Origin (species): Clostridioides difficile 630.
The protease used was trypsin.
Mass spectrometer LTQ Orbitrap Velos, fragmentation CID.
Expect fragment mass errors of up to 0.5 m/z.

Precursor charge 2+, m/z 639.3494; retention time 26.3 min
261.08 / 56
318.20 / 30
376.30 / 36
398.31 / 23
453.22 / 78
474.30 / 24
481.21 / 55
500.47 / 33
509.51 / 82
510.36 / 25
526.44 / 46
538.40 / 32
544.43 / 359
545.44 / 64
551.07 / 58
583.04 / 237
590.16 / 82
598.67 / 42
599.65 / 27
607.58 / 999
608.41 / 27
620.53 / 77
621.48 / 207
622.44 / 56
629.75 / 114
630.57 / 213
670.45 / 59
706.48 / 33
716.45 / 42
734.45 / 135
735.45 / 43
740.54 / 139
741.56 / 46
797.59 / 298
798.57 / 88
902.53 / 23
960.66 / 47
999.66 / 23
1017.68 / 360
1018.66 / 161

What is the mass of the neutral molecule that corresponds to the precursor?
1276.684 Da [(m/z − 1.00728) × 2].

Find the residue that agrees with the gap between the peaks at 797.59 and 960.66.
That is a gap of 163.07, so it matches tyrosine (Y) (residue mass 163.06).

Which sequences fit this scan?
IM(+15.99)GYGPVPATKK (prob. 99%)

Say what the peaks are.
1017.68,y10
544.43,y5
797.59,y8
583.04,y11++
630.57,p-H2O++
1018.66,y10 iso1
740.54,y7
734.45,b7
798.57,y8 iso1
509.51,y10++
453.22,a4
545.44,y5 iso1
261.08,b2
481.21,b4
960.66,y9
526.44,y5-H2O
741.56,y7 iso1
735.45,b7 iso1
716.45,b7-H2O
376.30,y3
706.48,a7
538.40,b5
318.20,b3
999.66,y10-H2O
902.53,b9

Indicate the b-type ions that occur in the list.
b2, b3, b4, b5, b7 and b9.

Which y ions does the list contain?
y3, y5, y7, y8, y9, y10 and y11.

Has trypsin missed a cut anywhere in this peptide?
missed=1; after K11.